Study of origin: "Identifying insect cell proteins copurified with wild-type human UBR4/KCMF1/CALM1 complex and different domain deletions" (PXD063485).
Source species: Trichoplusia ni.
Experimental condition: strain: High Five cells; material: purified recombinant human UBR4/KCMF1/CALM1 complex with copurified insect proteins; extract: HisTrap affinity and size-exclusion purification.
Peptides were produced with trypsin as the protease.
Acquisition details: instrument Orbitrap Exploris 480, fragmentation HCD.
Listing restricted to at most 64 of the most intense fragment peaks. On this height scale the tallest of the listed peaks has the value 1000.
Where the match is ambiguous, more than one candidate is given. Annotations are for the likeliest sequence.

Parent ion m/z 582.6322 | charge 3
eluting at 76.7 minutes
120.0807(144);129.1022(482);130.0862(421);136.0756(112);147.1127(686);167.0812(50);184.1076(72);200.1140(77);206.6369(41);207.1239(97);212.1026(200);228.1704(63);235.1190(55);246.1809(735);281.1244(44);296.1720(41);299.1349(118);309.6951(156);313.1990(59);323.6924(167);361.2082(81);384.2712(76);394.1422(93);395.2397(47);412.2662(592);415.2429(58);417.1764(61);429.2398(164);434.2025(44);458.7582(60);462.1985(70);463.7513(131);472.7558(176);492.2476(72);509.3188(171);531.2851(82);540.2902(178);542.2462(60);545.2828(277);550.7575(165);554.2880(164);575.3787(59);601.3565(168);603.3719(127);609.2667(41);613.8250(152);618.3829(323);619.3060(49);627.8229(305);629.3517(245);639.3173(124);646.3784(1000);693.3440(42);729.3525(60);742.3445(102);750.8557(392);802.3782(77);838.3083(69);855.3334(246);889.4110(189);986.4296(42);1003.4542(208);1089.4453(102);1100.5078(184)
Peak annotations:
120.0807  imm F
129.1022  y1-H2O
130.0862  y1-NH3
136.0756  imm Y
147.1127  y1
184.1076  int PN-CO
200.1140  b1
206.6369  b3++
207.1239  int PH-CO
212.1026  int PN
228.1704  y2-H2O
235.1190  int PH
246.1809  y2
281.1244  int PNS-H2O
296.1720  b2-NH3
299.1349  int PNS
313.1990  b2
323.6924  b5++
361.2082  y3
384.2712  a3
394.1422  int FMD
395.2397  b3-NH3
412.2662  b3
429.2398  b7++
462.1985  int PNSY
463.7513  b8-H2O++
472.7558  b8++
492.2476  y4
509.3188  b4
542.2462  y9-NH3++
545.2828  b9-H2O++
550.7575  y9++
554.2880  b9++
609.2667  int PNSYF
618.3829  a5
619.3060  b10-NH3++
627.8229  b10++
629.3517  b5-NH3
639.3173  y5
646.3784  b5
693.3440  b11++
742.3445  b12-NH3++
750.8557  b12++
802.3782  y6
889.4110  y7
986.4296  y8-NH3
1003.4542  y8
1100.5078  y9
Call: [Carbamyl]-RLVPHPNSYFMDVK [good]
PTMs: carbamylation on the N-terminus
Elemental formula: C79H120N22O21S
Calculated monoisotopic mass: 1744.8719 Da
Intensity explained: 85%
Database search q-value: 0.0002
Protein: 40S ribosomal protein S27 (LOC113499356, A0A7E5W4Q2)
Location: 23-36
Observed mass: 1744.875 Da
Order taken from the database: none